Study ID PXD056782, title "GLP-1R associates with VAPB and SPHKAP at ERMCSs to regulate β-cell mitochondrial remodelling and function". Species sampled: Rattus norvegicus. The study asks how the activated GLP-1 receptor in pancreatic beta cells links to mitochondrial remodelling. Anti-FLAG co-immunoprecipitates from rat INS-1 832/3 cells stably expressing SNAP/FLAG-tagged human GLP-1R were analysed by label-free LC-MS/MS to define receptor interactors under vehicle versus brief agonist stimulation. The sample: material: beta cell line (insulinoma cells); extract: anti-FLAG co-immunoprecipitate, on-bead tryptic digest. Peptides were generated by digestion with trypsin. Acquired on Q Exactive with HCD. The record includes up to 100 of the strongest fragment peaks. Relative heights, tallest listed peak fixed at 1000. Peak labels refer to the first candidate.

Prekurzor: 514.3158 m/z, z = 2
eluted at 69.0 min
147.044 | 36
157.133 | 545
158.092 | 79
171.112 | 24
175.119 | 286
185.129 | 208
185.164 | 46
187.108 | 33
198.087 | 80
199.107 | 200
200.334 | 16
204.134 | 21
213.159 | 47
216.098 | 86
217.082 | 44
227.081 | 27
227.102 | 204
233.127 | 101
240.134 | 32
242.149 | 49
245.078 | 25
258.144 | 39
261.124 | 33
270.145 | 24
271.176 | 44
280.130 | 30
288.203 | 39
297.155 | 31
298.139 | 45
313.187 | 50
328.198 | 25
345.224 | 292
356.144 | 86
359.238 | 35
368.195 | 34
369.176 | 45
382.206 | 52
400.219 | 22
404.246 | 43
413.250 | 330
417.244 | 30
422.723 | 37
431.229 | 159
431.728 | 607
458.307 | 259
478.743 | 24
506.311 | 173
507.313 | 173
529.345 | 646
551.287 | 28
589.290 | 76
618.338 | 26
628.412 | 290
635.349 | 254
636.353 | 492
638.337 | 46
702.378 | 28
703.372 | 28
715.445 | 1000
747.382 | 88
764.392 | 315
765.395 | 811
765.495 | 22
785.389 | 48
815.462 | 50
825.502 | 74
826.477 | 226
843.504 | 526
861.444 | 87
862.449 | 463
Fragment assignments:
157.133  a2
158.092  y1-NH3
171.112  int. VA
175.119  y1
185.129  b2
187.108  int. SV
198.087  int. QS-H2O
216.098  int. QS
240.134  int. SVA-H2O
242.149  int. LQ
258.144  int. SVA
271.176  y2-NH3
288.203  y2
313.187  b3
328.198  y3-NH3
345.224  y3
382.206  b4-H2O
400.219  b4
413.250  y8-H2O 2+
458.307  y4
529.345  y5
628.412  y6
715.445  y7
826.477  y8-NH3
843.504  y8
Proposed sequence: ALQSVALGLR
Match confidence: 99%
Mass error: -1.5 ppm
Cleavages seen: 8 of 9
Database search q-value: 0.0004
Protein: IQ motif containing GTPase activating protein 1 (Iqgap1, A0A8I6AJK7)
Location: 446-455
Probable co-eluting peptide: YPEEFALR (2+), giving b2 261.124, y3 359.238, y4 506.311, y5 635.349, y6 764.392, y7 861.444